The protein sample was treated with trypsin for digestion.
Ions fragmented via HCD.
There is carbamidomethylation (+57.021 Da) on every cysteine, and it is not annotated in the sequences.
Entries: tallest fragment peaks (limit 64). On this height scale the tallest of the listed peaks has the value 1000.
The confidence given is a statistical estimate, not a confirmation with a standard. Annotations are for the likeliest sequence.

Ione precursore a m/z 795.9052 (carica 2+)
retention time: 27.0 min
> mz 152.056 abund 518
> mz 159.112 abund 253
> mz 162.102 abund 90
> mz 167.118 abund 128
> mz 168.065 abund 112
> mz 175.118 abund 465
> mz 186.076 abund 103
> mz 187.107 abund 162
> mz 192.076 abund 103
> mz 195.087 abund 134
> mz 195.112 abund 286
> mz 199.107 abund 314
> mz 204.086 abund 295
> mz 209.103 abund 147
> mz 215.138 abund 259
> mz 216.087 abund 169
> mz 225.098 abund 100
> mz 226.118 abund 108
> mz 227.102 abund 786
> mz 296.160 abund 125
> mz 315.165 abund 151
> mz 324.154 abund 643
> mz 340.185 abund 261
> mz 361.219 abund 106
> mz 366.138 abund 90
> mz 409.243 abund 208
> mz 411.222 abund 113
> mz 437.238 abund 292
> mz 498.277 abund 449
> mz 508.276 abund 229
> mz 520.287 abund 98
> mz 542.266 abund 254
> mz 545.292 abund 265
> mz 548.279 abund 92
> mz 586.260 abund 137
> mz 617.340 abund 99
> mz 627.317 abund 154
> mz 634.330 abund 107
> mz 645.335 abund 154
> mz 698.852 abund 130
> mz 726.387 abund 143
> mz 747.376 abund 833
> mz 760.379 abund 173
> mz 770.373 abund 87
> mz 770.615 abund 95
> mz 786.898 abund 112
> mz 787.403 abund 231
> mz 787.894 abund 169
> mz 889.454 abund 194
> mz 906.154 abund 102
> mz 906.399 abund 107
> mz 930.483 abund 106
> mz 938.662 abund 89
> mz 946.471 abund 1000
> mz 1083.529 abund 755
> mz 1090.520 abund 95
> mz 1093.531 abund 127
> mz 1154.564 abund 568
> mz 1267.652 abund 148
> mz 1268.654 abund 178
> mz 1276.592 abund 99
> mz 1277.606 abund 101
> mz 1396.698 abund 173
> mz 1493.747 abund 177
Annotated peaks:
- y1 +R, 175.118
- y3 +SV, 361.219
- y4 +H, 498.277
- y5 +E, 627.317
- y6 +V, 726.387
- y7 +Y, 889.454
- y8 +G, 946.471
- y9 +H, 1083.529
- y9++, 542.266
- y10 +A, 1154.564
- y11 +I, 1267.652
- y11++, 634.330
- y12 +E, 1396.698
- y12++, 698.852
- y13 +P, 1493.747
- y13++, 747.376
- b2 +PP, 195.112
- b3 +E, 324.154
- b4 +I, 437.238
- b5 +A, 508.276
- b6 +H, 645.335
- b10, 1093.531
- a2, 167.118
- a3, 296.160
- a4, 409.243
- a6, 617.340
- prec-H2O++, 786.898
- int(SV-CO), 159.112
- int(SV), 187.107
- int(HG), 195.087
- int(PE-CO), 199.107
- int(AH), 209.103
- int(HS), 225.098
- int(PE), 227.102
- int(PEI), 340.185
- int(PEIA), 411.222
- int(PEIAH), 548.279
- y11 isotope, 1268.654
Peptide call: PPEIAHGYVEHSVR (confident, 99%)
PTMs: none
Elemental formula: C71H107N21O21
Theoretical neutral mass: 1589.7950 Da
Precursor neutral mass: 1589.796 Da
Residues the ladder does not order: S12-V13